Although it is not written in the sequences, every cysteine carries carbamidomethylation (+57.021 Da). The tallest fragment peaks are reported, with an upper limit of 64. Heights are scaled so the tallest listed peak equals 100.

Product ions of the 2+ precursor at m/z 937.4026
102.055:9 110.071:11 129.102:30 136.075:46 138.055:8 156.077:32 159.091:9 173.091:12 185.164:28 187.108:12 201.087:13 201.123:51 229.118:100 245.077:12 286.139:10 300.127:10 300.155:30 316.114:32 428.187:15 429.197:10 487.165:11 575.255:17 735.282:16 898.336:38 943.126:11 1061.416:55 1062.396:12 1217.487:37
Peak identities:
156.077	y1 +H
300.127	y3 +GS
428.187	y4 +Q
575.255	y5 +F
735.282	y6 +C
898.336	y7 +Y
1061.416	y8 +Y
1217.487	y10 +GV
229.118	b2 +VE
300.155	b3 +A
429.197	b4 +E
201.123	a2
173.091	internal EA-CO
201.087	internal EA
245.077	internal ED
286.139	internal DLG
316.114	internal AED
487.165	internal YYC
102.055	imm E
110.071	imm H
136.075	imm Y
Peptide: VEAEDLGVYYCFQGSH [0.99]
Modifications: only the fixed ones
Elemental formula: C83H116N20O28S
Calculated monoisotopic mass: 1872.7989 Da
Matched intensity: 84%
Backbone bonds with an ion: 11 of 15
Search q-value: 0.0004
Measured neutral mass: 1872.791 Da

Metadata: Sample conditions: organism: Mycobacterium smegmatis; material: cell lysate immunoprecipitate; treatment: anti-FLAG pull-down; time: 12 h growth. The protease here was trypsin. Acquired on orbitrap with HCD.